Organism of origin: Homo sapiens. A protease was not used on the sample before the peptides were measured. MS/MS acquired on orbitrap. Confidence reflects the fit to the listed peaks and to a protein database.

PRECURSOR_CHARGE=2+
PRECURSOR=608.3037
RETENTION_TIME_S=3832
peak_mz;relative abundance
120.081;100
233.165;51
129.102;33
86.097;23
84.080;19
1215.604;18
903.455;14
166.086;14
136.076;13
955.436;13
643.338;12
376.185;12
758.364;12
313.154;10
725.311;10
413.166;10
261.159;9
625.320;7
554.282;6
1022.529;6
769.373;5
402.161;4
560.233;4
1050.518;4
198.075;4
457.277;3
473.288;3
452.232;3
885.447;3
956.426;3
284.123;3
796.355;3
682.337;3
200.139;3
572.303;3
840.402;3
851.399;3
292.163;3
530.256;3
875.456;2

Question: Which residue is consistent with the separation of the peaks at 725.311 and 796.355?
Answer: For a gap of 71.044, the match is alanine (A), with residue mass 71.037.

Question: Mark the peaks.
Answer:
166.086	y1 +F
313.154	y2 +F
725.311	y6
796.355	y7 +A
292.163	b2 +KY
903.455	b8
452.232	b8(2+)
1050.518	b9 +F
473.288	b4-H2O
885.447	b8-H2O
875.456	a8
1022.529	a9
1215.604	prec
284.123	internal PGE
413.166	internal PGEE
560.233	internal PGEEF
84.080	Imm-K-NH3
120.081	Imm-F
136.076	Imm-Y

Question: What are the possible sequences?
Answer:
  KYKAPGEEFF (confidence 99%)

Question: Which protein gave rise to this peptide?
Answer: Leucine-rich repeat and WD repeat-containing protein 1 (LRWD1, Q9UFC0), residues 334 to 343.

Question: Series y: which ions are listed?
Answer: y1, y2, y6 and y7.

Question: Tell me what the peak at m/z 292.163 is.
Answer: It is b2 at m/z 292.163: the first 2 residues (KY), charge 1+.

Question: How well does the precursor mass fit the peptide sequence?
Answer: The error is -3.6 ppm relative to the theoretical m/z of 608.3059.